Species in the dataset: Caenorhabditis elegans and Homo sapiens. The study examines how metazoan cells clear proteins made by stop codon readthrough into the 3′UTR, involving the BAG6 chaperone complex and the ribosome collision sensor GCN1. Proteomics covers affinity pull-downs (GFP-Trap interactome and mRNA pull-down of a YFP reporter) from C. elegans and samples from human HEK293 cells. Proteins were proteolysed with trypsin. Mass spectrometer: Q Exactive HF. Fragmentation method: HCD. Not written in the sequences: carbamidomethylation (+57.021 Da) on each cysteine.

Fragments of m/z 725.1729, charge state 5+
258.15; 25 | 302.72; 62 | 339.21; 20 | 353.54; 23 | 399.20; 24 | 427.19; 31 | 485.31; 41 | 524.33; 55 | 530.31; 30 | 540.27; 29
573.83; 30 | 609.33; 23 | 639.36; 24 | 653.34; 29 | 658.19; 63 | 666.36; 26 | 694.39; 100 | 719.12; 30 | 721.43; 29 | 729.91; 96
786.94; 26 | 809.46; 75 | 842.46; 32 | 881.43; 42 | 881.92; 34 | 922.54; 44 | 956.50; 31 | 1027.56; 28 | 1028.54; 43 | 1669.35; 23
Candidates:
- APEELIEAIDSHLLDDECLAGIASHLGIDHLVR (prob. 90%)
Formula: C157H253N43O53S; Calculated mass: 3620.8145 Da; Error: +3.8 ppm; Explained intensity: 52%; Bonds covered: 13 of 32; Protein: Large ribosomal subunit protein mL44 (mrpl-44, P34384); Protein positions: 137-169; Organism: Caenorhabditis elegans; Observed mass: 3620.828 Da; Stretches of unproven order: A1-E4, E7-D16, E17-L19, G21-I22, G27-I28, H30-R33
Marked peaks:
524.33	y4
639.36	y5 +D
809.46	y7 +GI
922.54	y8 +L
530.31	y9^2 +H
573.83	y10^2 +S
609.33	y11^2 +A
694.39	y13^2 +GI
729.91	y14^2 +A
427.19	b4
540.27	b5 +L
653.34	b6 +I
881.43	b16^2